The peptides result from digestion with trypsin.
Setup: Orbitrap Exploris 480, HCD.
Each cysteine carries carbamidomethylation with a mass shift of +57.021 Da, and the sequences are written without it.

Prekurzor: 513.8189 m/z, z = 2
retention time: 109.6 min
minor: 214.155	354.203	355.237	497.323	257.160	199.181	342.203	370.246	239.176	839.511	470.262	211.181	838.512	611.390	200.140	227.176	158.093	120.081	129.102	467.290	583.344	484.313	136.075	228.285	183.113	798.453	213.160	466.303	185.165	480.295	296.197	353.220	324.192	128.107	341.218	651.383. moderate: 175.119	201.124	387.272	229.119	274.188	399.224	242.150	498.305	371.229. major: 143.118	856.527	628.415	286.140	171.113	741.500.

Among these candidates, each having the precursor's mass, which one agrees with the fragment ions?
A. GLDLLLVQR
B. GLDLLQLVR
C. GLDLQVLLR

Candidate B: GLDLLQLVR. b and y ions matched to peaks: 7 for A, 9 for B and 7 for C.

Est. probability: 99%
Peak labels: a2+ at 143.118 | y1-NH3+ at 158.093 | b2+ at 171.113 | y1+ at 175.119 | int. LV-CO at 185.165 | int. LL-CO at 199.181 | int. LD-CO at 201.124 | int. LV at 213.160 | int. LQ-CO at 214.155 | int. LL at 227.176 | int. LD at 229.119 | int. LQ at 242.150 | y2-NH3+ at 257.160 | y2+ at 274.188 | b3+ at 286.140 | int. QLV at 341.218 | int. LDL at 342.203 | int. LLQ at 355.237 | y3-NH3+ at 370.246 | a4+ at 371.229 | y3+ at 387.272 | b4+ at 399.224 | int. DLLQ at 470.262 | y4-H2O+ at 497.323 | y4-NH3+ at 498.305 | y5-NH3+ at 611.390 | y5+ at 628.415 | y6+ at 741.500 | y7-H2O+ at 838.512 | y7+ at 856.527